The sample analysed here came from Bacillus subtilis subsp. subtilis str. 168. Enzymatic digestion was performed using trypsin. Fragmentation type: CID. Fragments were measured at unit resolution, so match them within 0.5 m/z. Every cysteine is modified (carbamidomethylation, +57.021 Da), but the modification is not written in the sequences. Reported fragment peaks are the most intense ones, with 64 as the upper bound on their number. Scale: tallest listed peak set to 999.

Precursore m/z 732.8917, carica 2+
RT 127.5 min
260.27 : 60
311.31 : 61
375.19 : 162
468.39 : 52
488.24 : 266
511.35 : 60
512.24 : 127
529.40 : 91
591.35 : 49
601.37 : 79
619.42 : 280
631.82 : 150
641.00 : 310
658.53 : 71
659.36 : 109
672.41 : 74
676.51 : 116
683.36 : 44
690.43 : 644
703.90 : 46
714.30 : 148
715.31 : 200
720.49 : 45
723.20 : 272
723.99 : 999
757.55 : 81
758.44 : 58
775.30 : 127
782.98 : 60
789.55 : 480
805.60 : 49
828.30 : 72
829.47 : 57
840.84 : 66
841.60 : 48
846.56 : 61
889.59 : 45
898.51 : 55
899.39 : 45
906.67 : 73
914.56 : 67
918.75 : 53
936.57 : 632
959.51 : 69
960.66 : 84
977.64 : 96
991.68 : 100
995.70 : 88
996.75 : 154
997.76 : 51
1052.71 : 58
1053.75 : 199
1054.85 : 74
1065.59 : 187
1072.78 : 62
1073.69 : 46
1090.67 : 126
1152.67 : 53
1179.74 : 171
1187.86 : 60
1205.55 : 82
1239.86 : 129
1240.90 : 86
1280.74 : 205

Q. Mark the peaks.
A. 260.27 y2 +LK | 375.19 y3 +D | 488.24 y4 +L | 619.42 y5 +M | 690.43 y6 +A | 789.55 y7 +V | 936.57 y8 +F | 1065.59 y9 +E | 1179.74 y10 +N | 1280.74 y11 +T | 641.00 y11(2+) | 529.40 b5 | 846.56 b8 +FVA | 977.64 b9 +M | 1090.67 b10 +L | 1205.55 b11 +D | 601.37 y5-H2O | 672.41 y6-H2O | 511.35 b5-H2O | 512.24 b5-NH3 | 658.53 b6-H2O | 659.36 b6-NH3 | 757.55 b7-H2O | 959.51 b9-H2O | 676.51 y12(2+) or b6 | 723.99 precursor-H2O(2+)

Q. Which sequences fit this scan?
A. LATNEFVAMLDLK [almost certain]